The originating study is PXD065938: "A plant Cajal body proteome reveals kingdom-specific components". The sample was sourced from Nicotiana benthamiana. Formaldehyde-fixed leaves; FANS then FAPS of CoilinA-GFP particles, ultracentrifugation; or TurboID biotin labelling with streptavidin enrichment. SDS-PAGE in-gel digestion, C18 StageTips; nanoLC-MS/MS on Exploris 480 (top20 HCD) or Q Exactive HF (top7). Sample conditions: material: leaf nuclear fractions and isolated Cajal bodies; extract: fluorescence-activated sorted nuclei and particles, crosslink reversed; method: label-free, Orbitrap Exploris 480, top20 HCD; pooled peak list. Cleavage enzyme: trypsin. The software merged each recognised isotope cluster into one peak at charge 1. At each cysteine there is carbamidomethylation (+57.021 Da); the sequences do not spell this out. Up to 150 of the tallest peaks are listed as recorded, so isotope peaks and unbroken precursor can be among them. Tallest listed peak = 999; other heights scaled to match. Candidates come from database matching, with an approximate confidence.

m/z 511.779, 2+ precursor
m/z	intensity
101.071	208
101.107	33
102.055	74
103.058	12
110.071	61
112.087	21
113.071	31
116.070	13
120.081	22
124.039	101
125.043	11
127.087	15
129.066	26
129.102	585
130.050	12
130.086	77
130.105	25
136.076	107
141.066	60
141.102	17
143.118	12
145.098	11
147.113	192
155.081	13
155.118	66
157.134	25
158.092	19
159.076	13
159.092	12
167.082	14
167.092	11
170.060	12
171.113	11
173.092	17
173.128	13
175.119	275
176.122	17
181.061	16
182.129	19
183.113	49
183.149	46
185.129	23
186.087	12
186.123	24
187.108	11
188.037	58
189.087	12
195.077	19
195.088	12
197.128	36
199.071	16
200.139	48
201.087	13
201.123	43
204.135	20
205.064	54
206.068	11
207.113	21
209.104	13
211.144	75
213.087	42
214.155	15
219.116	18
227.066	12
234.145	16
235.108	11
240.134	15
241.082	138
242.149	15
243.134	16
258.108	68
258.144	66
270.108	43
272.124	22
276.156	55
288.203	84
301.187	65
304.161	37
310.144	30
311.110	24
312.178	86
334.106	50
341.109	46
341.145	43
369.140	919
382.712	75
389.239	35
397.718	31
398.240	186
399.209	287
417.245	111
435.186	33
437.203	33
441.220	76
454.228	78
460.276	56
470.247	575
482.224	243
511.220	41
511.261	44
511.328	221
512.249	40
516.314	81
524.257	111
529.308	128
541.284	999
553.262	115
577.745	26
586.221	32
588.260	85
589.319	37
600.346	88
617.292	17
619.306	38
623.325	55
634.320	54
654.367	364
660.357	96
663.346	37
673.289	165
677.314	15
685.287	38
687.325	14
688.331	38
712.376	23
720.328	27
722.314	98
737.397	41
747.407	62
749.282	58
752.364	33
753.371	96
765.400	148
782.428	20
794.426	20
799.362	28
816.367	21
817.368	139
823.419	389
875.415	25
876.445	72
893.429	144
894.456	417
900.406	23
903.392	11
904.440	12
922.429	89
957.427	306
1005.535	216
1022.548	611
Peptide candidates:
- KAYAEALEK	almost certain, 99%
Modifications: none; Chemical formula: C46H75N11O15; Calculated monoisotopic mass: 1021.5444 Da; Intensity explained: 25%; Cleavages seen: 8 of 8; Precursor neutral mass: 1021.543 Da
Assignments: a1 at 101.107, immonium E at 102.055, immonium E isotope at 103.058, y1-H2O at 129.102, y1-NH3 at 130.086, y1-H2O isotope at 130.105, immonium Y at 136.076, y1 at 147.113, b2-H2O at 182.129, b2-NH3 at 183.113, b2 at 200.139, y2-H2O at 258.144, y2 at 276.156, y3 at 389.239, y4 at 460.276, y5 at 589.319, b6-NH3 at 617.292, b6 at 634.320, y6 at 660.357, b7 at 747.407, y7 at 823.419, b8 at 876.445, y8 at 894.456, parent at 1022.548